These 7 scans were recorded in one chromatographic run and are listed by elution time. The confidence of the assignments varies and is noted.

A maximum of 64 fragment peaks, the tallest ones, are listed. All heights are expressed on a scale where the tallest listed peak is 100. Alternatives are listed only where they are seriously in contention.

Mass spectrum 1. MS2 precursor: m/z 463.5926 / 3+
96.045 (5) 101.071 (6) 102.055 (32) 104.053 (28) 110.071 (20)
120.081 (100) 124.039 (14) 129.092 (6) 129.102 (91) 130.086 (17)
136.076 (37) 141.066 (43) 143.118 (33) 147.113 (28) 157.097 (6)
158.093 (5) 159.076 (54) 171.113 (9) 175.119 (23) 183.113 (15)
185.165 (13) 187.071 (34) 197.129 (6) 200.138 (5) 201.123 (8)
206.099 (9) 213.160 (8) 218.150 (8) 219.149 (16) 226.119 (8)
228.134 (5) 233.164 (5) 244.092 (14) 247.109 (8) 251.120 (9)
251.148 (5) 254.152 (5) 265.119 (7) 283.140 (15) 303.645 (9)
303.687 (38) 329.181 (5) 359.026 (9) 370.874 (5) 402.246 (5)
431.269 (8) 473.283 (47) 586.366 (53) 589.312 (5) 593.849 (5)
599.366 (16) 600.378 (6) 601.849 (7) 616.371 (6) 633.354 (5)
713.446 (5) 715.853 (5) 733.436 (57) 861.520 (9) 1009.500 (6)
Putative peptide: GEGLGNKFLANIR 0.99
Elemental formula: C61H101N19O18
Mass error: -0.9 ppm
Intensity explained: 42%
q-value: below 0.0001
Order not fixed by the main ion series: G1-E2, L4-N6, N11-I12
Assigned peaks:
102.055  imm E
120.081  imm F
158.093  y1-NH3
159.076  a2
175.119  y1
187.071  b2
228.134  int. GLG
244.092  b3
402.246  y3
431.269  y7 2+
473.283  y4
586.366  y5
601.849  y11 2+
733.436  y6
861.520  y7

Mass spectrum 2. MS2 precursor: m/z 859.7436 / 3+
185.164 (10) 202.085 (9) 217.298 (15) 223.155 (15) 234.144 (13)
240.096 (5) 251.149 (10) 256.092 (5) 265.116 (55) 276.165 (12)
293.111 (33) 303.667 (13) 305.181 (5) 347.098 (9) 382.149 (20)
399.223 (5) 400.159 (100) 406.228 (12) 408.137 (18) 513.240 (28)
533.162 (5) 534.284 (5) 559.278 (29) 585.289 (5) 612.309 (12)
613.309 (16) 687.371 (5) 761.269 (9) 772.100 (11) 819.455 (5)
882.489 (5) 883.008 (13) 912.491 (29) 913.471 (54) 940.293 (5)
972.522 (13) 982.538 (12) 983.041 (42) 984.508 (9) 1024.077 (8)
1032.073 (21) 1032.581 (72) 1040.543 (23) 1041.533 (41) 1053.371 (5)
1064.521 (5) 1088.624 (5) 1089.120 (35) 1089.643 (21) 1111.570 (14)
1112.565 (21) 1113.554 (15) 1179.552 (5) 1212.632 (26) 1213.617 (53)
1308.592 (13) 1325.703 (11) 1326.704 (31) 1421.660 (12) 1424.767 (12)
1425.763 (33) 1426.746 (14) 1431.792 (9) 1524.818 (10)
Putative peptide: YEDC[+57.0215]ADADLVVITAGAPQKPGETR with an M+1 precursor 0.90
Elemental formula: C109H174N30O40S
Intensity explained: 32%
Order not fixed by the main ion series: Y1-E2, C4-D8, G15-A16, P17-Q18, P20-E22, T23-R24
Assigned peaks:
265.116  a2
276.165  y2
293.111  b2
347.098  int. DC[+57.0215]A
399.223  int. ADLV
408.137  b3
559.278  y5
687.371  y6
912.491  y8
940.293  b8
1040.543  y10
1053.371  b9
1111.570  y11
1112.565  y11 M+1
1212.632  y12
1325.703  y13
1326.704  y13 M+1
1424.767  y14
1425.763  y14 M+1
Apparently also in the isolation window: DFHIVAETGIHARPATLLVQTASK, 3+, precursor 859.13. Ions: y2 234.144, y3 305.181, b3 400.159, y4 406.228, b4 513.240, y5 534.284, b5 612.309

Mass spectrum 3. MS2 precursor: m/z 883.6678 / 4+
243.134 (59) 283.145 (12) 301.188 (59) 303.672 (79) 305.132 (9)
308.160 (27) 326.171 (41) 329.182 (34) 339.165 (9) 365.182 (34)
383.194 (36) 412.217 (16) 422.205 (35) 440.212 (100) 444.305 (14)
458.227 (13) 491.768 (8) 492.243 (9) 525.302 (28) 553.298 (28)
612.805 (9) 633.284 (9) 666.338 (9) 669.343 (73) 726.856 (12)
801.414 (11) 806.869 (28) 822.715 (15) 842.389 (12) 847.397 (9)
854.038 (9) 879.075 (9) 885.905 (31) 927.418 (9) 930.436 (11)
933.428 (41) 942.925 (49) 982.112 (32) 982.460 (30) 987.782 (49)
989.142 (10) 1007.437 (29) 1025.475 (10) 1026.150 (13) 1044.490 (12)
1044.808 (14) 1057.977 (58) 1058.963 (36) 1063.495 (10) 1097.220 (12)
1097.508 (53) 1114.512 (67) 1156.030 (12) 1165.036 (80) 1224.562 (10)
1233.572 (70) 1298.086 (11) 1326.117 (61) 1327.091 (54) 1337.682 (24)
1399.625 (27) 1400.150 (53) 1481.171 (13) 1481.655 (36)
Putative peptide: ELTGGIYFGQHTLTENSAC[+57.0215]DINEYSASEIRR 0.99
Elemental formula: C150H231N43O54S
Mass error: +1.4 ppm
Intensity explained: 61%
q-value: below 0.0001
Order not fixed by the main ion series: E1-L2, G9-Q10, N22-E28, I29-R31
Assigned peaks:
243.134  b2
326.171  b3-H2O
329.182  int. LTGG
383.194  b4-H2O
440.212  b5-H2O
444.305  y3
458.227  b5
553.298  b6-H2O
612.805  y10 2+
669.343  y11 2+
726.856  y12 2+
801.414  y7-NH3
806.869  y13 2+
822.715  y21 3+
842.389  y14 2+
885.905  y15 2+
933.428  y24 3+
942.925  y16 2+
987.782  y25 3+
1007.437  y17 2+
1025.475  y26 3+
1044.490  y27 3+
1057.977  y18 2+
1063.495  y28 3+
1114.512  y19 2+
1156.030  y20-H2O 2+
1165.036  y20 2+
1224.562  y21-H2O 2+
1233.572  y21 2+
1326.117  y23 2+
1337.682  y11
1399.625  y24 2+
1481.171  y25 2+

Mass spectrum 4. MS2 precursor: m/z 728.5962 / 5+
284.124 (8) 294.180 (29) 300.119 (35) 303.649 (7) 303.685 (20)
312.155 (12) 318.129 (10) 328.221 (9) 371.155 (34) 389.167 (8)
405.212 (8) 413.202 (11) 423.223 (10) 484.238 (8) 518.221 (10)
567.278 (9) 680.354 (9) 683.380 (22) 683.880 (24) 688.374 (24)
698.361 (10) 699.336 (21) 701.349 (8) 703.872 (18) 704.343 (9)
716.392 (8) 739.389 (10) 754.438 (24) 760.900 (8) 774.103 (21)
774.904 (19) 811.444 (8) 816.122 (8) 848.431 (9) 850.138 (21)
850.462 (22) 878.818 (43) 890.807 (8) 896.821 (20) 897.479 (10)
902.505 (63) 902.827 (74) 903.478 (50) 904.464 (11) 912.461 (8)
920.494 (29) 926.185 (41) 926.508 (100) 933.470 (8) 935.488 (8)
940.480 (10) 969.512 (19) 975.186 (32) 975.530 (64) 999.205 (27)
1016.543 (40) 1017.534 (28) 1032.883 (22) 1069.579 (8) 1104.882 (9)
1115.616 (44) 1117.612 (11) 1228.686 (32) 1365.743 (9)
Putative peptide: TIISETAFAASTQESRPILTGVHLVLTNHKEFK 0.90
Elemental formula: C163H264N44O50
Mass error: -0.6 ppm
Intensity explained: 41%
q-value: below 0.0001
Order not fixed by the main ion series: T1-I3, S4-A7, S11-T12, Q13-V22, T27-N28, H29-K30, F32-K33
Assigned peaks:
294.180  y2
300.119  int. SET-H2O
318.129  int. SET
328.221  b3
389.167  int. SETA
405.212  y3-H2O
423.223  y3
683.380  y11 2+
683.880  y11 2+ M+1
688.374  y5
698.361  b7-H2O
716.392  b7
816.122  y21 3+
878.818  y23 3+
902.505  y24 3+
903.478  y7
926.185  y25 3+
975.186  y26 3+
1016.543  y8
1115.616  y9
1228.686  y10
1365.743  y11

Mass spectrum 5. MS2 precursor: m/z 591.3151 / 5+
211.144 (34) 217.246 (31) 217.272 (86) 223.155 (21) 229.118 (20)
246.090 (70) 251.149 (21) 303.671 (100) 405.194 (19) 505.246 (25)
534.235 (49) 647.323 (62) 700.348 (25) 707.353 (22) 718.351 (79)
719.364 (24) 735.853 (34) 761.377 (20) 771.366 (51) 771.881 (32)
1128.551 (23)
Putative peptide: HLEFFNTHPYIAAPILGVTLALEEEK 0.90
Elemental formula: C139H210N32O39
Mass error: -1.4 ppm
Intensity explained: 47%
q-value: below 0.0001
Order not fixed by the main ion series: H1-L2, E3-I11, P14-L20, E24-K26
Assigned peaks:
211.144  int. PI
223.155  a2
251.149  b2
405.194  y3
534.235  y4
647.323  y5
700.348  b11 2+
718.351  y6
735.853  b12 2+
771.366  b13 2+

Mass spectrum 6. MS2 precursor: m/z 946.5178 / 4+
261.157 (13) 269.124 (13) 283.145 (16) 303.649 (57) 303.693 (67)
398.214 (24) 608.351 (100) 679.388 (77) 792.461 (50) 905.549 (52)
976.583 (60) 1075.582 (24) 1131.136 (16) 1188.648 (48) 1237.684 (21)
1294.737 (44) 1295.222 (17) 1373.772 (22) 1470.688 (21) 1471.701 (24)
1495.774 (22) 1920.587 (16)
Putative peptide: VVAGGTYFNESALVDSEEVIKKVEELALLAPLHNK 0.60; else anything else 0.40
Assigned peaks:
261.157  y2
398.214  y3
608.351  y5
679.388  y6
792.461  y7
905.549  y8
976.583  y9
1237.684  y22 2+

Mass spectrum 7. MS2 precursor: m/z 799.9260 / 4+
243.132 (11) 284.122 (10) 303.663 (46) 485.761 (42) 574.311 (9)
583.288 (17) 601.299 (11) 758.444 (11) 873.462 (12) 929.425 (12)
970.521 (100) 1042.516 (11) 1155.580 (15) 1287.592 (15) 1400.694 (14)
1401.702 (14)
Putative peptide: ELMNLISSAIADSLREQELIPDALENLAK 0.60; else anything else 0.40
Assigned peaks:
243.132  b2
284.122  int. PDA
485.761  y9 2+
574.311  y5
583.288  b5-H2O
601.299  b5
758.444  y7
873.462  y8
970.521  y9

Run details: The sample is from Streptococcus mutans serotype C. Conditions of this sample: material: cytoplasmic membrane; medium: Terleckyj defined medium; genotype: wild type. Digestion: trypsin. Instrument: Q Exactive HF.